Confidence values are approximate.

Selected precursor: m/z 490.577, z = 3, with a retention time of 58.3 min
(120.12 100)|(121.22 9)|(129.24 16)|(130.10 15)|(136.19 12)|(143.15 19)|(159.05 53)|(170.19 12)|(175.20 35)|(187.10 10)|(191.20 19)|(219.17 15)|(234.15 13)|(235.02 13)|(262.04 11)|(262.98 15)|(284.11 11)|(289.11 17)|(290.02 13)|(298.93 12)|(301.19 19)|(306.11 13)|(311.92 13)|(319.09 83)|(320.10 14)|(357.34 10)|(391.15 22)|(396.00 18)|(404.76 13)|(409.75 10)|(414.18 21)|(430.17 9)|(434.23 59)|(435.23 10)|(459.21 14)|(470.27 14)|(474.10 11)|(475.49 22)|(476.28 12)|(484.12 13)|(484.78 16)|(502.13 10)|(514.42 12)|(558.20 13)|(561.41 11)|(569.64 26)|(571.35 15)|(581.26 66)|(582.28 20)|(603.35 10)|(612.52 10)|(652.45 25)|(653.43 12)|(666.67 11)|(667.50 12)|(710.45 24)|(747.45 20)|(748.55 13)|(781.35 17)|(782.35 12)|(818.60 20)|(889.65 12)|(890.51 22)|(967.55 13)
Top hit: YHLYLGAAFDGSR 99%
PTMs: none
Monoisotopic mass: 1468.7099 Da
Share of listed intensity explained: 45%
Bond coverage: 9 of 12
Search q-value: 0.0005
Protein match: Sulfite reductase [NADPH] hemoprotein beta-component (cysI, A9W4X6)
Position in protein: 536-548
Measured neutral mass: 1468.709 Da
Residues the ladder does not order: Y1-H2, Y4-G6
Peak assignments: imm. F (120.12), imm. Y (136.19), y1 (175.20), y2 (262.04), b2 (301.19), y3 (319.09), b7^2 (409.75), b3 (414.18), y4 (434.23), y4 13C (435.23), prec-18^3 (484.78), y5 (581.26), y5 13C (582.28), y6 (652.45), y6 13C (653.43), b6 (747.45), b7 (818.60), b8 (889.65)

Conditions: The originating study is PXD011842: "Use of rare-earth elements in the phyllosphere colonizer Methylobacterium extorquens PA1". Source organism: Methylorubrum extorquens PA1. The sample: strain: PA1; material: bacterial cells. Proteins were subjected to digestion with trypsin. MS2 spectra: HCD, acquired on Orbitrap Fusion. MS2 resolution: low (0.5 m/z tolerance).